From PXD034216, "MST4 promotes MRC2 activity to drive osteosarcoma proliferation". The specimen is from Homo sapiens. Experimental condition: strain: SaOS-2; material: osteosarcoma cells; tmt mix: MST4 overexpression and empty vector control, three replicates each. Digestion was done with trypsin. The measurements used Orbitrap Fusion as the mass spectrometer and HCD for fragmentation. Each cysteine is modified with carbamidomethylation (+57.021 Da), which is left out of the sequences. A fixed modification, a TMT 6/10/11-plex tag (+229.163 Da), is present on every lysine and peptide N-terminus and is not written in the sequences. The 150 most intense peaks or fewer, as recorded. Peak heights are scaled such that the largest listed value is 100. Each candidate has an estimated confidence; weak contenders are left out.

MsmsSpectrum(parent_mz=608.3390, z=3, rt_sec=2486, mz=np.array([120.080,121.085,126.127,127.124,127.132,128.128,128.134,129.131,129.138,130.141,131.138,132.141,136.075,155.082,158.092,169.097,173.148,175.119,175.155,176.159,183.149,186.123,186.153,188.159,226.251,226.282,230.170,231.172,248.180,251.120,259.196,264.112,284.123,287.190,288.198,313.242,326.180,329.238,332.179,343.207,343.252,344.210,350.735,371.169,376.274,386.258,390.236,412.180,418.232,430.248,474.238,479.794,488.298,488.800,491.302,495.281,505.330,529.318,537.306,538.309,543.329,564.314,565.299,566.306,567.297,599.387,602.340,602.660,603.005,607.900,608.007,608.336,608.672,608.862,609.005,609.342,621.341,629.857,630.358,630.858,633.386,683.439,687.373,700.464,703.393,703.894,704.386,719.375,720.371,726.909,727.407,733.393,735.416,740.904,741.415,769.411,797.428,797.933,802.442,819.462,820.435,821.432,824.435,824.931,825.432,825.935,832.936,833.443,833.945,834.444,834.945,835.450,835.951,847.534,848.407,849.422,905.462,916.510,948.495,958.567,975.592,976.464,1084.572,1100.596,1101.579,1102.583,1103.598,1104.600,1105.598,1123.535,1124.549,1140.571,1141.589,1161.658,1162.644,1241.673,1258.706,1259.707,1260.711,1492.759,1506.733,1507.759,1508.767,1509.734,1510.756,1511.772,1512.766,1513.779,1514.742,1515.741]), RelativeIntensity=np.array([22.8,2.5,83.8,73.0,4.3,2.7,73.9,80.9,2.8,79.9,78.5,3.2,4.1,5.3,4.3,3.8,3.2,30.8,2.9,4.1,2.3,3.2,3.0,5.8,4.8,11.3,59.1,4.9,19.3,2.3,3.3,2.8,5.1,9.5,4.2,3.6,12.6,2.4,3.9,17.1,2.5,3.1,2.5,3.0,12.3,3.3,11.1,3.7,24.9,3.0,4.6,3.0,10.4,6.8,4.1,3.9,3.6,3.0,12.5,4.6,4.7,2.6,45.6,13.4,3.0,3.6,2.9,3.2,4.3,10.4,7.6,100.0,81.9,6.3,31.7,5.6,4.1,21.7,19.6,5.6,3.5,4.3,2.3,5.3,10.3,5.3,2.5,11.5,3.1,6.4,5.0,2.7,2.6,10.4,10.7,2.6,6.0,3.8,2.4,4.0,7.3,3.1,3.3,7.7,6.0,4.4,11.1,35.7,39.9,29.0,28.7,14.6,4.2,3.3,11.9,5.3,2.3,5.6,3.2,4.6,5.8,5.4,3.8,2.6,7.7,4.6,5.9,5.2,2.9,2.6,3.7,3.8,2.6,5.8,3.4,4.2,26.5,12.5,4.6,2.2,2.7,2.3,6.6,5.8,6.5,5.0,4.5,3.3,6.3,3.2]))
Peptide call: GMFPGEQFKPAR
Confidence: 0.99
Calculated monoisotopic mass: 1821.9966 Da
Explained intensity: 70%
Protein: 1-acyl-sn-glycerol-3-phosphate acyltransferase gamma (AGPAT3, Q9NRZ7)
Residues: 292-303
Organism: Homo sapiens
Observed mass: 1821.995 Da
Annotated peaks:
mz,ion
120.080,imm. F
121.085,imm. F isotope
126.127,reporter
127.124,reporter
127.132,reporter
128.128,reporter
128.134,reporter
129.131,reporter
129.138,reporter
130.141,reporter
131.138,reporter
132.141,reporter isotope
155.082,internal PG
158.092,y1-NH3
169.097,internal PA
175.119,y1
230.170,whole tag
231.172,whole tag isotope
259.196,a1
284.123,internal PGE
287.190,b1
326.180,y3-NH3
343.207,y3
344.210,y3 isotope
350.735,y4++
390.236,a2
412.180,internal PGEQ
418.232,b2
488.298,y6++
488.800,y6++ isotope
505.330,internal FK
537.306,a3
538.309,a3 isotope
565.299,b3
566.306,b3 isotope
602.340,precursor-H2O+++
602.660,precursor-NH3+++
608.336,precursor+++
608.672,precursor+++ isotope
609.005,precursor+++ 2nd isotope
609.342,precursor+++ 3rd isotope
621.341,y9-NH3++
629.857,y9++
630.358,y9++ isotope
630.858,y9++ 2nd isotope
633.386,internal QFK
683.439,y4-NH3
700.464,y4
703.393,y10++
703.894,y10++ isotope
719.375,b5
740.904,b9++
847.534,y5
848.407,b6
916.510,internal PGEQFK
958.567,y6-NH3
975.592,y6
976.464,b7
1123.535,b8
1161.658,y8
1241.673,y9-NH3
1258.706,y9
1259.707,y9 isotope
1260.711,y9 2nd isotope